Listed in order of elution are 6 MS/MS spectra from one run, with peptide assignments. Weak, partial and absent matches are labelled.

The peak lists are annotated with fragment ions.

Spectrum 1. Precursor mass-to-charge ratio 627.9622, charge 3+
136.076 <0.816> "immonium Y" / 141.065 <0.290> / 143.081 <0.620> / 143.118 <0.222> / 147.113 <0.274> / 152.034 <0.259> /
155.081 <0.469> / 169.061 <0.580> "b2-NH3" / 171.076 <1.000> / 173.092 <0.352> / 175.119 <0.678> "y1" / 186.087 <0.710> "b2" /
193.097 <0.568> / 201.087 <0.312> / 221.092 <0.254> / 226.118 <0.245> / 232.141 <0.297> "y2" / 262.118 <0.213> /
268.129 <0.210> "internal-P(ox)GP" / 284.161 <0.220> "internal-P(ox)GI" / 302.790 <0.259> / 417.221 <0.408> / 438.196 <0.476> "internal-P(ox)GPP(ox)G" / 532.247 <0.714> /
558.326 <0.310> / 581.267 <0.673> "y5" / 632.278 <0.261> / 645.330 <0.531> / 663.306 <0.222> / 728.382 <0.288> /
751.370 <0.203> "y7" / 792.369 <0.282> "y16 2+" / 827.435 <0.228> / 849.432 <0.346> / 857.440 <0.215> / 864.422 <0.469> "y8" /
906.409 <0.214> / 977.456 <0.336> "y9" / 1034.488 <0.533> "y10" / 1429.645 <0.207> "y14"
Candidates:
* GQP(ox)GPP(ox)GPQGP(ox)P(ox)GIGYEGR [60%]

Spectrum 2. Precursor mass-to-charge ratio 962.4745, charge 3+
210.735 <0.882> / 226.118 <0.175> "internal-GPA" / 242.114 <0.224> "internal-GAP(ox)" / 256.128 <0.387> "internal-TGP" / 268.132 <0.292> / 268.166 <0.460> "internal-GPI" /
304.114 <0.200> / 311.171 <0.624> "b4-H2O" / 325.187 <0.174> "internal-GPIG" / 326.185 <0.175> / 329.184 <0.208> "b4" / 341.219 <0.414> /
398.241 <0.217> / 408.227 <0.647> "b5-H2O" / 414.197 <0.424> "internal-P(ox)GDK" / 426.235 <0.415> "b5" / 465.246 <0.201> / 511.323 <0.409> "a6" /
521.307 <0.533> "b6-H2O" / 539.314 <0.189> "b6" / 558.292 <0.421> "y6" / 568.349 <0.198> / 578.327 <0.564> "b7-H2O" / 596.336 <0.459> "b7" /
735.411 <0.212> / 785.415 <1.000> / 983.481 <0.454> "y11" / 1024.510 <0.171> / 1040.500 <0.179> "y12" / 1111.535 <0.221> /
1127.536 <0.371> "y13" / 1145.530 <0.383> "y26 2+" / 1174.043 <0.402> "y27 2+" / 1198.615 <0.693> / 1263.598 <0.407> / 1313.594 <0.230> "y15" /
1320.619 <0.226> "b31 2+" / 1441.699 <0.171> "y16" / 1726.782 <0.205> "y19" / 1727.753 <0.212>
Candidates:
* GLTGPIGPP(ox)GPAGAP(ox)GDKGESGP(ox)SGPAGPTGAR [15%]
* GLTGPIGPP(ox)GPAGAP(ox)GDKGESGPSGP(ox)AGPTGAR [15%]
The site of the modification is ambiguous.

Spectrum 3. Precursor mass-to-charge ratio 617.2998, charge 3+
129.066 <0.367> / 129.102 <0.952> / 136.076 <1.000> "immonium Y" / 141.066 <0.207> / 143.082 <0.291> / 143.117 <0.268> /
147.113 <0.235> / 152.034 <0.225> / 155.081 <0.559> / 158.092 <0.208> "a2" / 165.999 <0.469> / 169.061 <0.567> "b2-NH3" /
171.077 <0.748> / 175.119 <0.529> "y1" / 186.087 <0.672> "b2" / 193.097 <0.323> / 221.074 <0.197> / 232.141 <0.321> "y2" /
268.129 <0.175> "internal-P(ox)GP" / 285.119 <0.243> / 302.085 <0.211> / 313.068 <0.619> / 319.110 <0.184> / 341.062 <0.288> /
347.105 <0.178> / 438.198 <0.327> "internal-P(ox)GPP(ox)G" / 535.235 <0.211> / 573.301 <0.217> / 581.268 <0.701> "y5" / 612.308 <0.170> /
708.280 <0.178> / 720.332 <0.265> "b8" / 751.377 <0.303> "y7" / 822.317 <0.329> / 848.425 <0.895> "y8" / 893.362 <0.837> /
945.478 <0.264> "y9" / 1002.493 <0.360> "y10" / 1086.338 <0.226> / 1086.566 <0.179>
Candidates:
* GQP(ox)GPP(ox)GPQGPPGIGYEGR [60%]

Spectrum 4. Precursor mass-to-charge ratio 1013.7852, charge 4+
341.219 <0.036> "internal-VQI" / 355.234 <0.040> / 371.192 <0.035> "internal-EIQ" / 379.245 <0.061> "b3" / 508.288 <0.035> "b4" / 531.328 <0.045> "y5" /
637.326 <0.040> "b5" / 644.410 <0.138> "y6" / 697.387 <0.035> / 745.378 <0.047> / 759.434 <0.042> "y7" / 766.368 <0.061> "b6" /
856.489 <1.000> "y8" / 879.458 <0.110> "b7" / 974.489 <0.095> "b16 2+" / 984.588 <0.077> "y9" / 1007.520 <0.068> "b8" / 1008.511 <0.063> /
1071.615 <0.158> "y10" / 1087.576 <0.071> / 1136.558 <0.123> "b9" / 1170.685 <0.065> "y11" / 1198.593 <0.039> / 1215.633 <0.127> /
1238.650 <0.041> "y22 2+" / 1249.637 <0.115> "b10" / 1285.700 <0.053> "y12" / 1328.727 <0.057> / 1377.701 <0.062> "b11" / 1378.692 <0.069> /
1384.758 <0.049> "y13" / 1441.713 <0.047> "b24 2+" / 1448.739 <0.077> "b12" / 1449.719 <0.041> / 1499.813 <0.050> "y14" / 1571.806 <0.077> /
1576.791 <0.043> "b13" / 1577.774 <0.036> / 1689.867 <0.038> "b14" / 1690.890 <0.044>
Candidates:
* KLHEEEIQELQAQIQ(deam)EQHVQIDVDVSKPDLTAALR [35%]
* KLHEEEIQELQAQIQEQHVQIDVDVSKPDLTAALR as its M+1 isotope [35%]
* KLHEEEIQELQAQIQEQ(deam)HVQIDVDVSKPDLTAALR [10%]
* KLHEEEIQELQAQIQEQHVQ(deam)IDVDVSKPDLTAALR [10%]

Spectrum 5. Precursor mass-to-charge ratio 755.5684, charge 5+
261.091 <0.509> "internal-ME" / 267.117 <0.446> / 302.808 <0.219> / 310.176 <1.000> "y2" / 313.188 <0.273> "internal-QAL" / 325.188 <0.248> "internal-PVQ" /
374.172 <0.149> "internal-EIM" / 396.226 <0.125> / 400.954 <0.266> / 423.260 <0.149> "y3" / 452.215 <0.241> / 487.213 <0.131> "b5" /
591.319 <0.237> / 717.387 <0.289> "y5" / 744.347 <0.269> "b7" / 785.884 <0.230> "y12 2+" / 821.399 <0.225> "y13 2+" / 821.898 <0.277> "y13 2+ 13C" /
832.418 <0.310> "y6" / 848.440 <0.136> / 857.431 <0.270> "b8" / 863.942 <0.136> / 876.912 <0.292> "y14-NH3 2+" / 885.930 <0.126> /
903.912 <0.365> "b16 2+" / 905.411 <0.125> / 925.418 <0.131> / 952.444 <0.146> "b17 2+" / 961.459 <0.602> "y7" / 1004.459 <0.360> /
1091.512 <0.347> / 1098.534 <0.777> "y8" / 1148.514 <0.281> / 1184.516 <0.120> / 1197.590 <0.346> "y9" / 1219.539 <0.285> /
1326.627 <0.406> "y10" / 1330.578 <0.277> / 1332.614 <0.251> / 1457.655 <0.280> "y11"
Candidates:
* LGSNDKEIMKELM(ox)EN(deam)GPVQALMEVHEDFFLYK as its M+2 isotope [85%]

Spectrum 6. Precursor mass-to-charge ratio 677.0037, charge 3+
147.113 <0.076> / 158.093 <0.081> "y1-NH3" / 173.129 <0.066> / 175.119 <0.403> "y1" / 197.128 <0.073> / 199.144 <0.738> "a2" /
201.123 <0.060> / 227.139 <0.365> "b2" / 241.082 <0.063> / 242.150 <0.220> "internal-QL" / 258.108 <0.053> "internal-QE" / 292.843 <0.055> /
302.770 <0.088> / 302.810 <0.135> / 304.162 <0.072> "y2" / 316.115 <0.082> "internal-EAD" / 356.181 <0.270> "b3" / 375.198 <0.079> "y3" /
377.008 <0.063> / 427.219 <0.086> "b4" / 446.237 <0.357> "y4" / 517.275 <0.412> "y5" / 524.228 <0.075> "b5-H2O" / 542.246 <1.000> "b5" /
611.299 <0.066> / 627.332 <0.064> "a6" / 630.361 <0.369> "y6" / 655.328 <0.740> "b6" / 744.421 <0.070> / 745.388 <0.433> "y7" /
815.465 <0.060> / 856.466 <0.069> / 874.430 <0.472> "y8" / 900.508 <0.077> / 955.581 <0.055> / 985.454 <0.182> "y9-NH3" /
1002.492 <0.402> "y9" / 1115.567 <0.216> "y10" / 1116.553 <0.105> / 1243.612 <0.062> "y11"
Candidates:
* (+26)-SLEADLMQLQEDLAAAER [85%]

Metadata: Material from Homo sapiens was analysed. Experimental condition: material: left anterior descending coronary artery, proximal segment. Enzymatic digestion was performed using trypsin. Precursors were fragmented using HCD; instrument: Q Exactive HF.